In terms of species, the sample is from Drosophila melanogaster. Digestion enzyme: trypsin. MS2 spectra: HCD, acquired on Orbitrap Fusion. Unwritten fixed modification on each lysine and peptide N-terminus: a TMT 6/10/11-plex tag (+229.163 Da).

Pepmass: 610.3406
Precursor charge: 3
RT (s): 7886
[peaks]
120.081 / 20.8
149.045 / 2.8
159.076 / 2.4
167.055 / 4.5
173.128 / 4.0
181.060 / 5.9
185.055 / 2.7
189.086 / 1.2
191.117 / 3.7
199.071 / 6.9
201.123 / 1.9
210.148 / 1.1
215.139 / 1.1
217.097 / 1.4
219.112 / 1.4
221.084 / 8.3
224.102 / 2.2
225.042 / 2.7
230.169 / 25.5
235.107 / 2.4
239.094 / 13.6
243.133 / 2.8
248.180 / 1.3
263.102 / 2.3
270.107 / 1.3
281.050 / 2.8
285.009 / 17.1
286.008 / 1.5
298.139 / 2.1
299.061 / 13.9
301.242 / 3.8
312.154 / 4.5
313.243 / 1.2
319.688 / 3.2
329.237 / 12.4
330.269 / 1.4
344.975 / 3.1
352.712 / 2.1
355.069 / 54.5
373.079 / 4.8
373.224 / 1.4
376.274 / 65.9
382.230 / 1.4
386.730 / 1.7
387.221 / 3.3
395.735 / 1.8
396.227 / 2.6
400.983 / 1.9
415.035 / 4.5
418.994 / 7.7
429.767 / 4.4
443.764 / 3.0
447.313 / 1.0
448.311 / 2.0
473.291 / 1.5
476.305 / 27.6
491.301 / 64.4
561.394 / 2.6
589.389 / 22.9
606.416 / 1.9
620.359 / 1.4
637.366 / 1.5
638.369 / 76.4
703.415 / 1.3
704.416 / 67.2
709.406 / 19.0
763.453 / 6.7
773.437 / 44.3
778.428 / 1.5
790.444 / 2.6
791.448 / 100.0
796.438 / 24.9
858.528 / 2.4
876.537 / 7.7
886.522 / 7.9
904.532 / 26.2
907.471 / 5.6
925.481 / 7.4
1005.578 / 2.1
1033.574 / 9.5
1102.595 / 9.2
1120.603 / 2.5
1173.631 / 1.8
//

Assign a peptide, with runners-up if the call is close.
VFIDSLESAFDK
Posterior probability: 0.99

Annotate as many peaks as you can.
F immonium (120.081), internal-SA (159.076), internal-SL-CO (173.128), internal-AF-CO (191.117), internal-SL (201.123), internal-LE-CO (215.139), internal-AF (219.112), cleaved tag (230.169), internal-FD-CO (235.107), internal-LE (243.133), internal-FD (263.102), a1 (301.242), y3^2 (319.688), b1 (329.237), y1 (376.274), a2 (448.311), y2-H2O (473.291), b2 (476.305), y2 (491.301), a3 (561.394), b3 (589.389), y3-H2O (620.359), y3 (638.369), b4 (704.416), y4 (709.406), a5 (763.453), b5-H2O (773.437), y5-H2O (778.428), b5 (791.448), y5 (796.438), a6 (876.537), b6-H2O (886.522), b6 (904.532), y6-H2O (907.471), y6 (925.481), a7 (1005.578), b7 (1033.574), b8-H2O (1102.595), b8 (1120.603), b9-H2O (1173.631)